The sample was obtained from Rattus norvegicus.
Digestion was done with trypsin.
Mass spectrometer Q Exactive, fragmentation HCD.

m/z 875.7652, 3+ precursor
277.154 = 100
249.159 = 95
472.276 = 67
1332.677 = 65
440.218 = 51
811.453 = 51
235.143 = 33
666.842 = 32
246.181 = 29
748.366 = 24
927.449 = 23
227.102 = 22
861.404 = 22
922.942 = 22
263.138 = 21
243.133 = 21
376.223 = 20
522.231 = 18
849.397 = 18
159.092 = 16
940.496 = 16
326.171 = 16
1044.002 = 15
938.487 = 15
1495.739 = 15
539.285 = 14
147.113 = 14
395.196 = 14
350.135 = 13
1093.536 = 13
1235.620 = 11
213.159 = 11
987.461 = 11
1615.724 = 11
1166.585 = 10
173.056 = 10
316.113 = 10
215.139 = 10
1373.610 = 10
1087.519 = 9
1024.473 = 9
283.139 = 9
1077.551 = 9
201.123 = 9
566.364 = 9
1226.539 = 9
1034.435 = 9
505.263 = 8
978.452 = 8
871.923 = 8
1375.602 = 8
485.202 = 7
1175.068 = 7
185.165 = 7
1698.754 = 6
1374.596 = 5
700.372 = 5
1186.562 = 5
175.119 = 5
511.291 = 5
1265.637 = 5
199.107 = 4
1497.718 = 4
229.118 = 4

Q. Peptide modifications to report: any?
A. No, there is none to report.

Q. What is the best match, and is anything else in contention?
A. YLYVLEFSDYPGTHEPLEPEVK, probability 99%

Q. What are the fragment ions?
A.
147.113 → y1+
185.165 → internal-VL-CO
199.107 → internal-EP-CO
201.123 → internal-EV-CO
213.159 → internal-VL
215.139 → internal-LE-CO
227.102 → internal-EP
229.118 → internal-EV
235.143 → internal-YV-CO
243.133 → internal-LE
246.181 → y2+
249.159 → a2+
263.138 → internal-YV
277.154 → b2+
326.171 → internal-PEV
350.135 → internal-FSD
376.223 → internal-LYV
440.218 → b3+
472.276 → y4+
505.263 → internal-YVLE
511.291 → a4+
522.231 → internal-PGTHE
539.285 → b4+
666.842 → y12++
748.366 → y13++
811.453 → y7+
849.397 → y15++
922.942 → y16++
940.496 → y8+
978.452 → y17-H2O++
987.461 → y17++
1044.002 → y18++
1077.551 → y9+
1093.536 → y19++
1175.068 → y20++
1235.620 → y11+
1332.677 → y12+
1495.739 → y13+